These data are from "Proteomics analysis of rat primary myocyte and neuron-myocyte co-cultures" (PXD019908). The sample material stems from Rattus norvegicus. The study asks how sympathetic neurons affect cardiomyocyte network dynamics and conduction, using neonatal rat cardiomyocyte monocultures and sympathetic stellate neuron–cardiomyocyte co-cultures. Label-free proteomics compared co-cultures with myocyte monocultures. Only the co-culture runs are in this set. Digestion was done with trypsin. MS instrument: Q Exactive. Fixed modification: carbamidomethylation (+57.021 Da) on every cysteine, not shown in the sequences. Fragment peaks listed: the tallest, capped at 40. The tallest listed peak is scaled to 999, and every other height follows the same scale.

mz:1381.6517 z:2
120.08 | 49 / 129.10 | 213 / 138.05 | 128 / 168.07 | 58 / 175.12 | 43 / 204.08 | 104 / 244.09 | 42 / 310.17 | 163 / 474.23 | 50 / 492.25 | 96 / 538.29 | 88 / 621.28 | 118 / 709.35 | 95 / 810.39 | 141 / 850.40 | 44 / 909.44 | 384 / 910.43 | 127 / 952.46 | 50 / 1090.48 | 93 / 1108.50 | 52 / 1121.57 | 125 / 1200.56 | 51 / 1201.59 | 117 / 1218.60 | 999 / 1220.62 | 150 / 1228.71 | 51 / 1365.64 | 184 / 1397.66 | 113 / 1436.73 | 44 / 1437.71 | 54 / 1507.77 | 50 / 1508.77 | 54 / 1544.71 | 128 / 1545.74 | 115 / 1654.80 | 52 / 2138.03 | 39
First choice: FSKEEIDQMFAAFPPDVTGNLDYK
Chance of being right: 99%
Mods: none
Elemental formula: C126H184N28O40S
Calculated mass: 2761.2945 Da
Error: -2.1 ppm
Matched intensity: 67%
Cleavages seen: 12 of 23
Neutral mass: 2761.289 Da
Residues the ladder does not order: F1-K3, I6-M9, P14-V17, G19-N20, L21-D22, Y23-K24
Peak annotations:
120.08	immonium F
129.10	y1-18
244.09	internal DQ
310.17	y2
474.23	b4-18
492.25	b4
538.29	y4
621.28	b5
709.35	y6
810.39	y7
1090.48	b9-18
1108.50	b9
1200.56	y21^2
1201.59	y11-17
1218.60	y11
1365.64	y12
1397.66	b12
1436.73	y13
1507.77	y14
1508.77	y14+i
1544.71	b13
1654.80	y15